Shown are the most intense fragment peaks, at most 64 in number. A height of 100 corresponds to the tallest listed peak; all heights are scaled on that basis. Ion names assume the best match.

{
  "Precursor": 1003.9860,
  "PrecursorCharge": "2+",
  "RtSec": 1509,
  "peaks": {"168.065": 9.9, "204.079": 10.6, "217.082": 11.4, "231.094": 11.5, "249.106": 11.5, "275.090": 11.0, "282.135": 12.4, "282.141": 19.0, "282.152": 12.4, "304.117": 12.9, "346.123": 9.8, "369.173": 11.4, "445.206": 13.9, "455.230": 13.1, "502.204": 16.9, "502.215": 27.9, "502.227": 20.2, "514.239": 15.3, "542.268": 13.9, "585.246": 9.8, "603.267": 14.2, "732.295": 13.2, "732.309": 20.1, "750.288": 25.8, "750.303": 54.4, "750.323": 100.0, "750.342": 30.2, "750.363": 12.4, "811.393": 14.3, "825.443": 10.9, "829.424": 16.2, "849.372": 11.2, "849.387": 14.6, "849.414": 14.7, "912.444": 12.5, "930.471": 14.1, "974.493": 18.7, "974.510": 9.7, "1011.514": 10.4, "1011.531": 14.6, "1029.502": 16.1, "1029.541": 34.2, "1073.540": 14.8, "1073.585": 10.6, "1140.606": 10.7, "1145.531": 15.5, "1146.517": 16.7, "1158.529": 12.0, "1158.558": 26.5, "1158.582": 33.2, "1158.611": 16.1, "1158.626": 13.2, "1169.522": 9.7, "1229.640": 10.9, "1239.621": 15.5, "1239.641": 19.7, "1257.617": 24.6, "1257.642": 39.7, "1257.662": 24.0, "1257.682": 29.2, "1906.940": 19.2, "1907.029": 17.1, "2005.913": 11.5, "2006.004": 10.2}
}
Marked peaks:
- y2-H2O+, 231.094
- y2+, 249.106
- b3+, 282.141
- internal TSD, 304.117
- y3-H2O+, 346.123
- internal PPYS, 445.206
- internal PPPY, 455.230
- internal PTTSD, 502.215
- b5+, 542.268
- internal PTTSDT, 603.267
- y7-H2O+, 732.309
- y7+, 750.323
- b8-H2O+, 811.393
- b8+, 829.424
- y8+, 849.387
- b9-H2O+, 912.444
- b9+, 930.471
- b10-H2O+, 1011.514
- b10+, 1029.541
- b11-H2O+, 1140.606
- b11+, 1158.558
- a12+, 1229.640
- b12-H2O+, 1239.621
- b12+, 1257.642
Proposed peptide: SPPPYSSITVEVPTTSDTE
Est. probability: 0.90
Theoretical neutral mass: 2005.9368 Da
Precursor mass error: +10.3 ppm
Share of listed intensity explained: 42%
Cleavages seen: 8 of 18
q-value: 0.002

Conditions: Sampled organism(s): Homo sapiens. The sample: run type: fraction series; strain: IHW09060; material: HLA-homozygous B lymphoblastoid cells; medium: RPMI with 15% fetal bovine serum and sodium pyruvate; extract: HLA-DQ-bound peptides (SPVL3 antibody affinity eluate); fraction: RP-HPLC fraction 22. These peptides were analyzed without prior protease digestion. Source instrument: TripleTOF 5600.